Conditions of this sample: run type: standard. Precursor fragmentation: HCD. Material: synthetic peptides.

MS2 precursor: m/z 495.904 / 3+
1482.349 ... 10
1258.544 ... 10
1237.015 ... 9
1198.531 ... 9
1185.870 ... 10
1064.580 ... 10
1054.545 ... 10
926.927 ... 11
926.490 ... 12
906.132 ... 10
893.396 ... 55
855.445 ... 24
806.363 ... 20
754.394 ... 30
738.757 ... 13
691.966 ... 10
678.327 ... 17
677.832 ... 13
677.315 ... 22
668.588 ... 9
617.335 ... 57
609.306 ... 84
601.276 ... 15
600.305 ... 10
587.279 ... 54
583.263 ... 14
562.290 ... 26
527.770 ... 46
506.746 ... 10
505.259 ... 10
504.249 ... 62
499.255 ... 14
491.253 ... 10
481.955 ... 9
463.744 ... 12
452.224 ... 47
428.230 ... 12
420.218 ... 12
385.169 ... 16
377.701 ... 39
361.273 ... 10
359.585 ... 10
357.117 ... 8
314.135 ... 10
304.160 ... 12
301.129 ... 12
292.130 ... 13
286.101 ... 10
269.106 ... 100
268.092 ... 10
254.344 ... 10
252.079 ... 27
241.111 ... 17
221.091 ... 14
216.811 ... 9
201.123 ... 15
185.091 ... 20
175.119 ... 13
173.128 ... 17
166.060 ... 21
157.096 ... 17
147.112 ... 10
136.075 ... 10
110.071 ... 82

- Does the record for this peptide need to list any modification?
  None.

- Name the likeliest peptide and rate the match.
  MHYGAATHIQNSR
Assignment confidence: near certain
Other possibilities: nothing close

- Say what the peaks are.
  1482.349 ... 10 n/a
1258.544 ... 10 n/a
1237.015 ... 9 n/a
1198.531 ... 9 n/a
1185.870 ... 10 n/a
1064.580 ... 10 n/a
1054.545 ... 10 y10+
926.927 ... 11 n/a
926.490 ... 12 y8+
906.132 ... 10 n/a
893.396 ... 55 n/a
855.445 ... 24 y7+
806.363 ... 20 n/a
754.394 ... 30 y6+
738.757 ... 13 n/a
691.966 ... 10 n/a
678.327 ... 17 y12++ M+1
677.832 ... 13 y12++
677.315 ... 22 n/a
668.588 ... 9 n/a
617.335 ... 57 y5+
609.306 ... 84 y11++
601.276 ... 15 n/a
600.305 ... 10 y5-NH3+
587.279 ... 54 n/a
583.263 ... 14 n/a
562.290 ... 26 n/a
527.770 ... 46 y10++
506.746 ... 10 n/a
505.259 ... 10 n/a
504.249 ... 62 y4+
499.255 ... 14 y9++
491.253 ... 10 n/a
481.955 ... 9 n/a
463.744 ... 12 y8++
452.224 ... 47 y12+++
428.230 ... 12 y7++
420.218 ... 12 n/a
385.169 ... 16 n/a
377.701 ... 39 y6++
361.273 ... 10 n/a
359.585 ... 10 n/a
357.117 ... 8 n/a
314.135 ... 10 n/a
304.160 ... 12 n/a
301.129 ... 12 HY internal
292.130 ... 13 YGA internal
286.101 ... 10 n/a
269.106 ... 100 b2+
268.092 ... 10 n/a
254.344 ... 10 n/a
252.079 ... 27 n/a
241.111 ... 17 a2+
221.091 ... 14 YG internal
216.811 ... 9 n/a
201.123 ... 15 n/a
185.091 ... 20 n/a
175.119 ... 13 y1+
173.128 ... 17 n/a
166.060 ... 21 n/a
157.096 ... 17 n/a
147.112 ... 10 n/a
136.075 ... 10 immonium Y
110.071 ... 82 immonium H